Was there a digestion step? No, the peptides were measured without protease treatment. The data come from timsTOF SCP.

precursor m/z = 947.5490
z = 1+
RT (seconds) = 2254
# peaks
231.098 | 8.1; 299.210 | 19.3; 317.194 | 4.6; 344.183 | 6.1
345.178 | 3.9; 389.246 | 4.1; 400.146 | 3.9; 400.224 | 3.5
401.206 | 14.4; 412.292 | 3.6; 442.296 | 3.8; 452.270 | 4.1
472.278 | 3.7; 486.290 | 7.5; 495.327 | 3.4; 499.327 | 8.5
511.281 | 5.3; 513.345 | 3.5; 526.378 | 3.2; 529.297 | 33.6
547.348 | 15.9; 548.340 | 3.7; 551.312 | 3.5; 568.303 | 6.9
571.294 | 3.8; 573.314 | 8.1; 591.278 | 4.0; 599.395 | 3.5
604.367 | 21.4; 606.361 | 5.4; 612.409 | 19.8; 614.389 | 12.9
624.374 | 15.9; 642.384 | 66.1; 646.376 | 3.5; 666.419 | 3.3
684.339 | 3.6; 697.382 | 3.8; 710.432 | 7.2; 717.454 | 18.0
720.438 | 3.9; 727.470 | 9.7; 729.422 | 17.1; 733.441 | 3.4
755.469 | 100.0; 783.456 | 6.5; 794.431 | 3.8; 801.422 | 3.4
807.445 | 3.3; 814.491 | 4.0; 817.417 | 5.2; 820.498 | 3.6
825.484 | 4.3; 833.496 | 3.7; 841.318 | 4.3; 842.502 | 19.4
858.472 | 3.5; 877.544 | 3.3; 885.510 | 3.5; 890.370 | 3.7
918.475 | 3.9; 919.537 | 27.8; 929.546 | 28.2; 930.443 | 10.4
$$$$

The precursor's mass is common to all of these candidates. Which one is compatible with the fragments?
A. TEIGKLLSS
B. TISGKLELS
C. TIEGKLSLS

Candidate A: TEIGKLLSS. Number of matched b and y ions: 10 for A, 3 for B and 8 for C.

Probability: 99%
Fragment ions: 231.098 -> b2 | 299.210 -> IGK internal | 344.183 -> b3 | 401.206 -> b4 | 412.292 -> IGKL internal | 529.297 -> b5 | 547.348 -> y5 | 604.367 -> y6 | 614.389 -> a6 | 624.374 -> b6-H2O | 642.384 -> b6 | 717.454 -> y7 | 727.470 -> a7 | 755.469 -> b7 | 842.502 -> b8